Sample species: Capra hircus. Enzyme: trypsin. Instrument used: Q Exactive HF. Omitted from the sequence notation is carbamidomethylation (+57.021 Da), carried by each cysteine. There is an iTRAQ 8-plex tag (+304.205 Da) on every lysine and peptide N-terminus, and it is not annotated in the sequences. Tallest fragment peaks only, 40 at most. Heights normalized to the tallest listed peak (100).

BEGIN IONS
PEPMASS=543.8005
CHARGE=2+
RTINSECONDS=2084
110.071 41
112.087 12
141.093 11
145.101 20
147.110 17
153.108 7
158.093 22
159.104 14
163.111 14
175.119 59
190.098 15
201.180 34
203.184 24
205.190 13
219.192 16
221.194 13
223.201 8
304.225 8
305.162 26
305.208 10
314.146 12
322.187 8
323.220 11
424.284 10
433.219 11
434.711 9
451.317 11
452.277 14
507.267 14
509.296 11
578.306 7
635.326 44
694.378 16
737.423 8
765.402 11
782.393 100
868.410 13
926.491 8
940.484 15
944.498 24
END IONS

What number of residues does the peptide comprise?
A total of 8 residues.

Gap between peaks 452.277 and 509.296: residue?
The interval measures 57.019 and matches glycine (G), residue mass 57.021.

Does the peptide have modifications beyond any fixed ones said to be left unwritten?
No, nothing to report.

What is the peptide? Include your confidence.
FGAGGAFR
Conf.: 0.99

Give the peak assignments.
imm. R-NH3 112.087 | y1-NH3 158.093 | y1 175.119 | y2-NH3 305.162 | y2 322.187 | a1 424.284 | y4-NH3 433.219 | b1 452.277 | y5 507.267 | b2 509.296 | y6 578.306 | y7 635.326 | b5 694.378

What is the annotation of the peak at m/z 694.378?
m/z: 694.378 | Ion: b5 | Description: the first 5 residues (FGAGG), charge 1+

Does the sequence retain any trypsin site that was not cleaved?
No.